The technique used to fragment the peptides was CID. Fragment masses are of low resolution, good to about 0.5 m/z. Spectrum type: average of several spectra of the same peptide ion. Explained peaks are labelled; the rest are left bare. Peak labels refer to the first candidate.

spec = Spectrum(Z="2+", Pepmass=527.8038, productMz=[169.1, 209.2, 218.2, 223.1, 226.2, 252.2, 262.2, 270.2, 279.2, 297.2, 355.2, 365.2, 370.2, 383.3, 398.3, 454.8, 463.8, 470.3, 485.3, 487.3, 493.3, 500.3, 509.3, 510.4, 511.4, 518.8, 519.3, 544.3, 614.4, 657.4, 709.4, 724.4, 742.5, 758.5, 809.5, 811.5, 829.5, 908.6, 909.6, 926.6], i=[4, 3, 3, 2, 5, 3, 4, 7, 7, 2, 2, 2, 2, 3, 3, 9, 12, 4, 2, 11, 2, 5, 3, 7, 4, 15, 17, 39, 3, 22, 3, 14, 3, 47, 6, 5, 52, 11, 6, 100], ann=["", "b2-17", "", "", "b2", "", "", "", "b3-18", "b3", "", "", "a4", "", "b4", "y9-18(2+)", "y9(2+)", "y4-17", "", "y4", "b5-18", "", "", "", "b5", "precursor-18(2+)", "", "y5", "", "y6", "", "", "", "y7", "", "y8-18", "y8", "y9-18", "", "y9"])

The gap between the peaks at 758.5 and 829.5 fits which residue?
Peak-to-peak difference 71.0; matches alanine (A), residue mass 71.0.

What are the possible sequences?
* KPATLGPNTR | confident, 99%

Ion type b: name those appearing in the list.
b2, b3, b4 and b5.

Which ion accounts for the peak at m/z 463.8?
m/z 463.8 is identified as y9(2+), representing the last 9 residues (PATLGPNTR), charge 2+.

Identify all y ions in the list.
y4, y5, y6, y7, y8 and y9.

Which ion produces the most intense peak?
The ion y9 accounts for m/z 926.6: the last 9 residues (PATLGPNTR), charge 1+.